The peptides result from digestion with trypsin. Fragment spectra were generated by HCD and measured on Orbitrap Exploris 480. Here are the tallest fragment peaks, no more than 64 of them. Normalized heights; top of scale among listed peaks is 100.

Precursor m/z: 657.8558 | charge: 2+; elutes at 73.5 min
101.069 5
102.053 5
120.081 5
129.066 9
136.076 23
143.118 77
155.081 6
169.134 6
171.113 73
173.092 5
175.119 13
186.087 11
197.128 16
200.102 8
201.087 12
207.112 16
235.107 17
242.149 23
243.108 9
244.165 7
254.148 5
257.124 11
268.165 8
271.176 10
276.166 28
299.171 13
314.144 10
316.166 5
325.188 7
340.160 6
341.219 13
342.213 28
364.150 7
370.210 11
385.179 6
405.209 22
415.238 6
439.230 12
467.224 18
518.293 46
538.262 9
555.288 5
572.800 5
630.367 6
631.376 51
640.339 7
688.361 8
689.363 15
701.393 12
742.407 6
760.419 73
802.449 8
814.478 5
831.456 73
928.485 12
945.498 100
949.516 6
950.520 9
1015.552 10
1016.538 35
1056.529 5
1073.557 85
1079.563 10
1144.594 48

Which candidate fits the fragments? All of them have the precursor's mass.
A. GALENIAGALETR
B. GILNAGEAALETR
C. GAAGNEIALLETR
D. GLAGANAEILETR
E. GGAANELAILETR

D (GLAGANAEILETR).

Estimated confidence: confident, 99%
Labelled peaks: internal AG-CO = 101.069 | E immonium = 102.053 | internal AG = 129.066 | a2 = 143.118 | b2 = 171.113 | internal AE-CO = 173.092 | y1 = 175.119 | internal AN = 186.087 | internal AGA = 200.102 | internal AE = 201.087 | b3 = 242.149 | internal GAN = 243.108 | internal ANA = 257.124 | a4 = 271.176 | y2 = 276.166 | b4 = 299.171 | internal AGAN = 314.144 | a5 = 342.213 | b5 = 370.210 | y3 = 405.209 | b6-NH3 = 467.224 | y4 = 518.293 | b7-NH3 = 538.262 | b7 = 555.288 | y11(2+) = 572.800 | y5 = 631.376 | y6-H2O = 742.407 | y6 = 760.419 | y7 = 831.456 | y8 = 945.498 | y9 = 1016.538 | y10-NH3 = 1056.529 | y10 = 1073.557 | y11 = 1144.594